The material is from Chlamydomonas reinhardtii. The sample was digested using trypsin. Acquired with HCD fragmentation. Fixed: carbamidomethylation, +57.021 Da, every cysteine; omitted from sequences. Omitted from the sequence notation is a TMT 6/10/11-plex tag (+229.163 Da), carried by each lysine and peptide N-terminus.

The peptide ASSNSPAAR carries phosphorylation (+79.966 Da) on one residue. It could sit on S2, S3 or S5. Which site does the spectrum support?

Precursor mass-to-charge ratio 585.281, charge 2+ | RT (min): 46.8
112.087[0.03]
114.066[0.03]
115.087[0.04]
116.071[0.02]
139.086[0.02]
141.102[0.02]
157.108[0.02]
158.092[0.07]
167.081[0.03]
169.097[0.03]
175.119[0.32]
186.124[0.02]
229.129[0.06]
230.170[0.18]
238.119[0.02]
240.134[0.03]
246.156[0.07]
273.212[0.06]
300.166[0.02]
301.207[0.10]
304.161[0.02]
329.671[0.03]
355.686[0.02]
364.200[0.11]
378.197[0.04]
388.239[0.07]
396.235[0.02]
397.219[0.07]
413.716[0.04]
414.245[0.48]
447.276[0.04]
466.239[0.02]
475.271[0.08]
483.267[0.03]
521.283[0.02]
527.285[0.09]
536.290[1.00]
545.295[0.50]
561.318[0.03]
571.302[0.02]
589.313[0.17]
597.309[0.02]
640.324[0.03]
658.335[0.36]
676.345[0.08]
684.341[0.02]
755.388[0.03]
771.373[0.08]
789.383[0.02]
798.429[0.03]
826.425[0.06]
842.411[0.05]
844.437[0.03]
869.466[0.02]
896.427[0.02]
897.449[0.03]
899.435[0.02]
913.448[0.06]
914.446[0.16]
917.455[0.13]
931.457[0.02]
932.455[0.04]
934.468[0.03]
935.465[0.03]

Answer: S5 (ASSNS(ph)PAAR). b(3) at 475.271 and b(4) at 589.313 will fit S5 but will not fit S3. Compatible with b(2) at 388.239, b(3) at 475.271 and b(4) at 589.313: S5. Not compatible: S2.

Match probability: 99%
Annotation:
175.119 y(1)
246.156 y(2)
414.245 y(4)
301.207 b(1)
388.239 b(2)
475.271 b(3)
589.313 b(4)
157.108 y(1)-H2O
158.092 y(1)-NH3
229.129 y(2)-NH3
300.166 y(3)-NH3
396.235 y(4)-H2O
397.219 y(4)-NH3
483.267 y(5)-H3PO4
597.309 y(6)-H3PO4
684.341 y(7)-H3PO4
771.373 y(8)-H3PO4
571.302 b(4)-H2O
658.335 b(5)-H3PO4
755.388 b(6)-H3PO4
826.425 b(7)-H3PO4
273.212 a(1)
447.276 a(3)
561.318 a(4)
536.290 p-H3PO4++
141.102 int(PA-CO)
169.097 int(PA)
240.134 int(PAA)
112.087 immonium R-NH3
230.170 intact tag